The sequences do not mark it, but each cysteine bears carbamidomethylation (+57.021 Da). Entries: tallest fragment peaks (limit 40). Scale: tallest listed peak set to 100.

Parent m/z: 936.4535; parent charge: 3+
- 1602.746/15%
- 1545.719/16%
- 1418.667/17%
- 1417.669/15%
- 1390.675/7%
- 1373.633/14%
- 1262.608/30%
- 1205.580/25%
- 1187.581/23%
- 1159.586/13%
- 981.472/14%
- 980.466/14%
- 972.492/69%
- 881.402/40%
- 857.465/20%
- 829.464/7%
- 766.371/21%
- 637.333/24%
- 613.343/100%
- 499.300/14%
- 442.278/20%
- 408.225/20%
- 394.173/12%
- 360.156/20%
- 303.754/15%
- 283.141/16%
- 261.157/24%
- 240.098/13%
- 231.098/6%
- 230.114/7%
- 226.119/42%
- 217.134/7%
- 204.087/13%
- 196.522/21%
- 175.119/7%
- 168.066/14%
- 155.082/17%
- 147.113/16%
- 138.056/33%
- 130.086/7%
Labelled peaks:
147.113 → y1
261.157 → y2
408.225 → y3
637.333 → y5
766.371 → y6
881.402 → y7
980.466 → y8
1205.580 → y10
1262.608 → y11
1390.675 → y12
442.278 → b4
499.300 → b5
613.343 → b6
857.465 → b8
972.492 → b9
1187.581 → b11
1417.669 → b13
1545.719 → b14
1602.746 → b15
130.086 → y1-NH3
1373.633 → y12-NH3
829.464 → a8
1159.586 → a11
155.082 → internal GP
226.119 → internal PQ
230.114 → internal QT
231.098 → internal TE
283.141 → internal QGP
360.156 → internal PFD
981.472 → y8 iso1
1418.667 → b13 iso1
Peptide call: SRVVGNPFDSQTEQGPQVDETQFNK
Reliability: near certain, 99%
Modifications: none
Formula: C119H183N35O44
Share of listed intensity explained: 84%
Backbone bonds with an ion: 16 of 24
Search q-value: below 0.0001
Neutral mass: 2806.339 Da

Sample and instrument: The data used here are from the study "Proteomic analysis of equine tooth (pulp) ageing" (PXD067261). Sampled organism(s): Equus caballus. The sample: material: dental pulp of cheek tooth; extract: guanidine hydrochloride extract. Digestion of the proteins employed trypsin. Instrument: Q Exactive HF.